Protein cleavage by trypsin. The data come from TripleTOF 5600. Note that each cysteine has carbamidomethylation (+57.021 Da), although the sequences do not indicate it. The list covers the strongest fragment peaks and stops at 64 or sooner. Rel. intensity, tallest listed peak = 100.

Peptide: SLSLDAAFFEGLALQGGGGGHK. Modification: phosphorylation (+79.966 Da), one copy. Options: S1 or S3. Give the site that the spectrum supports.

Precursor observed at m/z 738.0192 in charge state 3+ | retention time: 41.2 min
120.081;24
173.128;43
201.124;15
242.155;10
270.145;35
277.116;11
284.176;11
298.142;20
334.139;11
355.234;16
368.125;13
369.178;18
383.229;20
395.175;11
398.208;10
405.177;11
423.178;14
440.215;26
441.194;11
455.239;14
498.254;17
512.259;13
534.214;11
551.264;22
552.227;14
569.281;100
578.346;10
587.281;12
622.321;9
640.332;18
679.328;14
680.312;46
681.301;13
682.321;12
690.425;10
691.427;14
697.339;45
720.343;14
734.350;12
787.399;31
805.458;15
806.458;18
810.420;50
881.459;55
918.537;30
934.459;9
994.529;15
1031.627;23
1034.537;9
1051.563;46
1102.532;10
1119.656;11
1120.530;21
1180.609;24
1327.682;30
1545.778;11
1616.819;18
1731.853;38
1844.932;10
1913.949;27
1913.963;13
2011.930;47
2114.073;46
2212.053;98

The modification lies on S3, hence SLS[+79.9663]LDAAFFEGLALQGGGGGHK. S3, not S1, is consistent with b2 at 201.124 and y20 at 2011.930.

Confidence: fairly high
Other candidates: S[+79.9663]LSLDAAFFEGLALQGGGGGHK (very low)
Peak assignments (first sequence):
  284.176 y2
  398.208 y4
  455.239 y5
  512.259 y6
  569.281 y7
  697.339 y8
  810.420 y9
  881.459 y10
  994.529 y11
  1051.563 y12
  1180.609 y13
  1327.682 y14
  1545.778 y16
  1616.819 y17
  1731.853 y18
  1844.932 y19
  2011.930 y20
  201.124 b2
  368.125 b3
  680.312 y8-NH3
  1034.537 y12-NH3
  1913.949 y20-H3PO4
  270.145 b3-H3PO4
  383.229 b4-H3PO4
  498.254 b5-H3PO4
  640.332 b7-H3PO4
  787.399 b8-H3PO4
  934.459 b9-H3PO4
  1120.530 b11-H3PO4
  173.128 a2
  2212.053 parent
  277.116 int FE
  334.139 int FEG
  355.234 int GLAL
  405.177 int DAAF
  120.081 Imm-F